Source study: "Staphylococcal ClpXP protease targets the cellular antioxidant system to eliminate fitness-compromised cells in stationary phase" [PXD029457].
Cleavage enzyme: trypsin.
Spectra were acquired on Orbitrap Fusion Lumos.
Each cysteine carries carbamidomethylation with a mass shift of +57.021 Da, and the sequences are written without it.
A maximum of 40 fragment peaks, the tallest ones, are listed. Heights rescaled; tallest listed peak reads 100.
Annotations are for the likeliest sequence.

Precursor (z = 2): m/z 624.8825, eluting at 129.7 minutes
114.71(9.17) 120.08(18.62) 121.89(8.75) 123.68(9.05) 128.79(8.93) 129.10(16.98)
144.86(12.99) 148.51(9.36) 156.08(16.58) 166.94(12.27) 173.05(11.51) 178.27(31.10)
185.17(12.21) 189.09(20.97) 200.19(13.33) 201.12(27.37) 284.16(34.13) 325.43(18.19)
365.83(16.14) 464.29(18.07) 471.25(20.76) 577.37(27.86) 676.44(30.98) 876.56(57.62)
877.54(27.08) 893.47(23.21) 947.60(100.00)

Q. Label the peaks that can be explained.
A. immonium F (120.08), y1-H2O+ (129.10), b2+ (189.09), internal SL (201.12), b3-H2O+ (284.16), y4+ (464.29), y5+ (577.37), y6+ (676.44), y8+ (876.56), y9+ (947.60)

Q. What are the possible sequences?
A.
#1 STLASLVLGLFK - 0.99